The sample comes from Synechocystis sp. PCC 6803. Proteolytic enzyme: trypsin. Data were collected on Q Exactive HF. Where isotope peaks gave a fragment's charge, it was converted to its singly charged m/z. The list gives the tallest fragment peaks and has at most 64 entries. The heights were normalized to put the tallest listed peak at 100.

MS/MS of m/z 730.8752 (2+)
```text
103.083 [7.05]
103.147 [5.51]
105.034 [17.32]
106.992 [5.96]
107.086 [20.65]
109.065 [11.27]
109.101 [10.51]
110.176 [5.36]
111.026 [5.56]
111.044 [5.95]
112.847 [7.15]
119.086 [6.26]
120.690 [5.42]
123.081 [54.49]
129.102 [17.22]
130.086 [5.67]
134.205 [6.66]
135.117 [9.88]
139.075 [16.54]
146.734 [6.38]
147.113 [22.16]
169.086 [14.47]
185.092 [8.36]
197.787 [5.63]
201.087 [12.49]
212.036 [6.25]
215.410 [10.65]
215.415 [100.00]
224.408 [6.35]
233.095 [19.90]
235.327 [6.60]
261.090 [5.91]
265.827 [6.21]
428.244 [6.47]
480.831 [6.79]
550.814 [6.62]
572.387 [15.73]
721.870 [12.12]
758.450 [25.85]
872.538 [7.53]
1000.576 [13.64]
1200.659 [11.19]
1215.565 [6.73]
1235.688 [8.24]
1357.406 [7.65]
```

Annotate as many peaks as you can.
147.113,y1 +K
572.387,y5
758.450,y7 +AD
1000.576,y9 +EI
1200.659,y11 +AE
261.090,b2 +EM
1215.565,b11
129.102,y1-H2O
130.086,y1-NH3
233.095,a2
721.870,prec-H2O++

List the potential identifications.
EMAEEIADRVAVK
ID confidence: very strong

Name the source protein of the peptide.
Membrane-associated protein slr1513 (slr1513, P73954), residues 70 to 82.

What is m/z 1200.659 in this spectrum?
m/z 1200.659 corresponds to y11, i.e. the last 11 residues (AEEIADRVAVK), charge 1+.

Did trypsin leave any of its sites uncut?
1 skipped, after R9.

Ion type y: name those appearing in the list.
y1, y5, y7, y9 and y11.